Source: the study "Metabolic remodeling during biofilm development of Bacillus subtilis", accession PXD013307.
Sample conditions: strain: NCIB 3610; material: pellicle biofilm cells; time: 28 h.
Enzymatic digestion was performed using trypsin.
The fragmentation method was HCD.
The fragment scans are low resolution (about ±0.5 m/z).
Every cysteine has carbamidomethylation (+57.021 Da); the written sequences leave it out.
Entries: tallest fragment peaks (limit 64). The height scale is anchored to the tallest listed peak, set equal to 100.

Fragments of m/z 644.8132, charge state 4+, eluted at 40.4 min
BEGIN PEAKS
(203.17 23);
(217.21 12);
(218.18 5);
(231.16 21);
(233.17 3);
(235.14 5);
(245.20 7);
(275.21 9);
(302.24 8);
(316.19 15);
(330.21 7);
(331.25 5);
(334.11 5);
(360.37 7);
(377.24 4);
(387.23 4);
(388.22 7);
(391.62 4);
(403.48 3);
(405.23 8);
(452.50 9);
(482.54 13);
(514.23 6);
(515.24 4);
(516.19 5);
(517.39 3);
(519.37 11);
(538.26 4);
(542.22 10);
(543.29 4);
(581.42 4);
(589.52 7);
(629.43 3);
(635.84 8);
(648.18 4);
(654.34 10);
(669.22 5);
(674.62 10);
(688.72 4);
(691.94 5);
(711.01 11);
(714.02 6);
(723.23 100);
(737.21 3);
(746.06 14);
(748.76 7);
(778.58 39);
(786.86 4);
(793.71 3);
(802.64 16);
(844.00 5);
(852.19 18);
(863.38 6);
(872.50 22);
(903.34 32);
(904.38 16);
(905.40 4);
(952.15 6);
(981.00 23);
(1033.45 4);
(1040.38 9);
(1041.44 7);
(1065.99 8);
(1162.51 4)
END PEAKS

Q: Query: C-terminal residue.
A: R (arginine).

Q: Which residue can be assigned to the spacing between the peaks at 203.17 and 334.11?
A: With a residue mass of 131.04, methionine (M) matches the gap of 130.94.

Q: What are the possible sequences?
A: TTMLGLGCGLQPGLHHPHMTFDR - 99%

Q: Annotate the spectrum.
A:
y12 2+	723.23
y7	903.34
b2	203.17
y7 isotope	904.38
b3-H2O	316.19
y12 3+	482.54
y19 3+	711.01
y17 3+	654.34
y8	1040.38
y7 2+	452.50
y19 2+	1065.99
y8 isotope	1041.44
y16 2+	952.15
b3	334.11
y5	669.22
y4	538.26
y13 2+	786.86

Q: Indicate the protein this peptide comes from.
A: Amidohydrolase AmhX (amhX, P54983), residues 331 to 353.